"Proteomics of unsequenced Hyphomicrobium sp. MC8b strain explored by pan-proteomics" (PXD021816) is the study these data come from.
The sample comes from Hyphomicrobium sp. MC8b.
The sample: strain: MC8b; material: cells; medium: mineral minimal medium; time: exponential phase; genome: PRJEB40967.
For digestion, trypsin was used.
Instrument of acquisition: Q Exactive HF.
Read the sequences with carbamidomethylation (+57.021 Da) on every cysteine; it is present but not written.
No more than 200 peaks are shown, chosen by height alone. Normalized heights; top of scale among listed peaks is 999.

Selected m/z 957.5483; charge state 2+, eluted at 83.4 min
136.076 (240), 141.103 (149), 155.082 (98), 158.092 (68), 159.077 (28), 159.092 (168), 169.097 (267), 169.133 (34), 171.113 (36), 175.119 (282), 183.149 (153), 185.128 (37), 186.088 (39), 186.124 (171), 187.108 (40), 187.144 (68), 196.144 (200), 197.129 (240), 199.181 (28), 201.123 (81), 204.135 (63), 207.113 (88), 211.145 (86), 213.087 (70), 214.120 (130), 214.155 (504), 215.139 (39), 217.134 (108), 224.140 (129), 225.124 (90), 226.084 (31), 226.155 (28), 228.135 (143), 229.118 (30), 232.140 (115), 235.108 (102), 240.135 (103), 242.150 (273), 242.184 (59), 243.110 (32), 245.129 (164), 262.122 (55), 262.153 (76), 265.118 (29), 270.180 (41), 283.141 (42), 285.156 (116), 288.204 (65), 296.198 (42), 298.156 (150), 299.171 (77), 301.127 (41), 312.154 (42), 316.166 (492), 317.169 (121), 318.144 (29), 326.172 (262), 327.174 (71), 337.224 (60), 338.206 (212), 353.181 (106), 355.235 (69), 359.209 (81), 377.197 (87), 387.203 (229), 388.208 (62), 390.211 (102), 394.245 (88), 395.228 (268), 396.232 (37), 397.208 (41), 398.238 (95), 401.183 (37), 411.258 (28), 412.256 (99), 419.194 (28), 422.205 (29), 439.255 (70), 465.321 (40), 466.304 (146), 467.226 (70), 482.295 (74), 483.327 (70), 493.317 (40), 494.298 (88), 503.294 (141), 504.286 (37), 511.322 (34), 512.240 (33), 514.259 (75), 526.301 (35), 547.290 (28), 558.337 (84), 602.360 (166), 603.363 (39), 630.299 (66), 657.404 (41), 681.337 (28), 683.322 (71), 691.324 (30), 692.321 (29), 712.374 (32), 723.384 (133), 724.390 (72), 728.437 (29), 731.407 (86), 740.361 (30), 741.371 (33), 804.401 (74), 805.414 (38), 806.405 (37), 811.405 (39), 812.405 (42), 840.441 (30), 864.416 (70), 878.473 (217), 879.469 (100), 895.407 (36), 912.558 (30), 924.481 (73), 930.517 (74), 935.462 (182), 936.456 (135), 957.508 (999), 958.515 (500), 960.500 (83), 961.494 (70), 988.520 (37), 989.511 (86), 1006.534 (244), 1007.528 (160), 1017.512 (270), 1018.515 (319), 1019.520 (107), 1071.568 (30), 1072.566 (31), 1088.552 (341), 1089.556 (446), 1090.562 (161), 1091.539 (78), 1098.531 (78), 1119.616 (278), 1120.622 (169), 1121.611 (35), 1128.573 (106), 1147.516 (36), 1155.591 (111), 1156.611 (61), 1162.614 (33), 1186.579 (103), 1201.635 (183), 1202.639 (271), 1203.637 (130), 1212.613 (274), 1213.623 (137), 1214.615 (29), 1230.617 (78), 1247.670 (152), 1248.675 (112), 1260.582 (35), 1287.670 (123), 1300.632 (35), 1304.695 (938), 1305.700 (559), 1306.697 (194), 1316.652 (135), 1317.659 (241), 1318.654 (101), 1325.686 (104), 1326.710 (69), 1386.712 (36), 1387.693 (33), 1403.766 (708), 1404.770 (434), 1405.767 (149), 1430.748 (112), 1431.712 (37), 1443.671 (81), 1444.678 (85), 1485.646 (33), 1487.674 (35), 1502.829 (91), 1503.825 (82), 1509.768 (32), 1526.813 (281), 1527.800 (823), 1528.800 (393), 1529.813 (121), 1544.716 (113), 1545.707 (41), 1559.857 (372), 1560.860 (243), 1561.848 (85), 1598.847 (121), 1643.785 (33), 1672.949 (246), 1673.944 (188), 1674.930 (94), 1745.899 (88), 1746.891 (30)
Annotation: 158.092 = y1-NH3; 175.119 = y1; 214.155 = a2; 224.140 = b2-H2O; 225.124 = b2-NH3; 242.150 = b2; 262.153 = y2; 270.180 = int LGV; 285.156 = int VGQ; 299.171 = int GQL; 337.224 = b3-H2O; 338.206 = b3-NH3; 355.235 = b3; 390.211 = y3; 394.245 = b4-H2O; 395.228 = b4-NH3; 396.232 = b4-NH3 isotope; 398.238 = int VGQL; 412.256 = b4; 483.327 = a5; 493.317 = b5-H2O; 494.298 = b5-NH3; 503.294 = y4; 511.322 = b5; 602.360 = y5; 603.363 = y5 isotope; 731.407 = y6; 878.473 = y7; 879.469 = y7 isotope; 988.520 = y8-H2O; 989.511 = y8-NH3; 1006.534 = y8; 1119.616 = y9; 1120.622 = y9 isotope; 1247.670 = y10; 1248.675 = y10 isotope; 1287.670 = y11-NH3; 1304.695 = y11; 1305.700 = y11 isotope; 1306.697 = y11 2nd isotope; 1403.766 = y12; 1404.770 = y12 isotope; 1405.767 = y12 2nd isotope; 1502.829 = y13; 1503.825 = y13 isotope; 1559.857 = y14; 1560.860 = y14 isotope; 1672.949 = y15; 1673.944 = y15 isotope
Proposed peptides:
1. QILGVVGQLQFEVLQSR, 0.99
PTMs: none; Molecular formula: C86H144N24O25; Mass error: +4.5 ppm; Share of listed intensity explained: 36%; Bond coverage: 15 of 16; Neutral mass: 1913.082 Da; Stretches of unproven order: Q1-I2